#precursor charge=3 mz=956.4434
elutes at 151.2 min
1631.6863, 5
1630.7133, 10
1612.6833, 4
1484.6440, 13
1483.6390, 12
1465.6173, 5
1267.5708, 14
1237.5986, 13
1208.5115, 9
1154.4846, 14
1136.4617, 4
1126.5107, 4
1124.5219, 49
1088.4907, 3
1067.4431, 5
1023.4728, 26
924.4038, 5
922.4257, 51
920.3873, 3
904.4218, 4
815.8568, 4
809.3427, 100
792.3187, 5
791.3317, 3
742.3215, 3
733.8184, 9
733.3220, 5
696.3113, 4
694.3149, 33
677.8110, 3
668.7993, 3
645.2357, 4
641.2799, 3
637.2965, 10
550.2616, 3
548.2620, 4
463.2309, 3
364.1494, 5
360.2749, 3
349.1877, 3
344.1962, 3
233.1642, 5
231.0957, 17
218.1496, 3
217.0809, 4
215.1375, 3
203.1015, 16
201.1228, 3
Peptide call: TETSDEKEFSISEFITTIN[+0.9840]GSSNMAK
Match confidence: 0.99
Molecular formula: C121H191N29O49S; Monoisotopic mass: 2866.3066 Da; Intensity explained: 91%; Bond coverage: 19 of 25; Protein: Post-transcriptional regulator MKT1 (MKT1, P40850); Position in protein: 517-542; Neutral mass: 2866.308 Da; Stretches of unproven order: T1-E2, T3-K7, A25-K26
Ions assigned: 218.1496 = y2; 349.1877 = y3; 463.2309 = y4; 550.2616 = y5; 637.2965 = y6; 694.3149 = y7; 809.3427 = y8; 922.4257 = y9; 1023.4728 = y10; 1124.5219 = y11; 1237.5986 = y12; 231.0957 = b2; 791.3317 = b7; 920.3873 = b8; 1067.4431 = b9; 1154.4846 = b10; 1267.5708 = b11; 677.8110 = b12(2+); 1483.6390 = b13; 742.3215 = b13(2+); 1630.7133 = b14; 815.8568 = b14(2+); 201.1228 = y2-NH3; 792.3187 = y8-NH3; 904.4218 = y9-H2O; 645.2357 = b6-H2O; 1136.4617 = b10-H2O; 668.7993 = b12-H2O(2+); 1465.6173 = b13-H2O; 733.3220 = b13-H2O(2+); 733.8184 = b13-NH3(2+); 1612.6833 = b14-H2O; 203.1015 = a2; 215.1375 = int(IT); 217.0809 = int(SE); 364.1494 = int(EFS); 1484.6440 = b13 M+1

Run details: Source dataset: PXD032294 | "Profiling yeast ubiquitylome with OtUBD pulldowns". Species sampled: Saccharomyces cerevisiae. Sample details: material: whole cell lysate, affinity pulldown eluate; medium: YPD; time: mid-exponential phase. The digestion used trypsin. Mass spectrometer: Q Exactive.